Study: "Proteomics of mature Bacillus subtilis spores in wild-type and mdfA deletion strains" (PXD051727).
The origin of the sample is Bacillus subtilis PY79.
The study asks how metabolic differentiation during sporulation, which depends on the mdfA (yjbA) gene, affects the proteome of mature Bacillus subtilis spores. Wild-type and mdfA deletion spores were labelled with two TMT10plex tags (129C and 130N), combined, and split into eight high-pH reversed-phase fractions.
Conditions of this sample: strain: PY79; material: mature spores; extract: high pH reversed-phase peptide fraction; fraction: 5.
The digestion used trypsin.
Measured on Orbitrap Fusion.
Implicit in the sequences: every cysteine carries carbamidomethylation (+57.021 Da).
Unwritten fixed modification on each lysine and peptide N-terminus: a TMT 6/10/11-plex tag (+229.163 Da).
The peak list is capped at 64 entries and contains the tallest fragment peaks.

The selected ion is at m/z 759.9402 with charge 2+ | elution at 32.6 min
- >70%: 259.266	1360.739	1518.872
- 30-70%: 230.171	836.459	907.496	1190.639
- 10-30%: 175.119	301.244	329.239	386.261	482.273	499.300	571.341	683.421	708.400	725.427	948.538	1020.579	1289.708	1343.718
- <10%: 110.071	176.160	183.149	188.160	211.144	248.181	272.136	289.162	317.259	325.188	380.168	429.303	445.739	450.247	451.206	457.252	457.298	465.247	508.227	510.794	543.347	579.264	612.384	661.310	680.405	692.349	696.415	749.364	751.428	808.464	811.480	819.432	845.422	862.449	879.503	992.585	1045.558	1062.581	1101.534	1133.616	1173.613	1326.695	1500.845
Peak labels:
- y1 +R, 175.119
- y2 +N, 289.162
- y4 +PI, 499.300
- y5 +L, 612.384
- y6 +A, 683.421
- y7 +Q, 811.480
- y8 +H, 948.538
- y9 +N, 1062.581
- y10 +A, 1133.616
- y11 +G, 1190.639
- b1 +V, 329.239
- b2 +G, 386.261
- b3 +A, 457.298
- b4 +N, 571.341
- b5 +H, 708.400
- b6 +Q, 836.459
- b7 +A, 907.496
- b8 +L, 1020.579
- b8++, 510.794
- y2-NH3, 272.136
- y4-NH3, 482.273
- y9-NH3, 1045.558
- y11-NH3, 1173.613
- b6-NH3, 819.432
- b7-NH3++, 445.739
- a1, 301.244
- a3, 429.303
- a4, 543.347
- a5, 680.405
- a6, 808.464
- a7, 879.503
- a8, 992.585
- parent-NH3++, 751.428
- parent, 1518.872
- int LP-CO, 183.149
- int LP, 211.144
- int PIN, 325.188
- int NHQ, 380.168
- int HQAL, 450.247
- int ANHQ, 451.206
- imm(H), 110.071
- whole tag, 230.171
Hits:
#1 VGANHQALPINR - secure
Theoretical neutral mass: 1517.8629 Da; Explained intensity: 67%; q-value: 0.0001; Protein match: Vegetative catalase (katA, P26901); Location: 345-356; Taxon: Bacillus subtilis; Precursor neutral mass: 1517.866 Da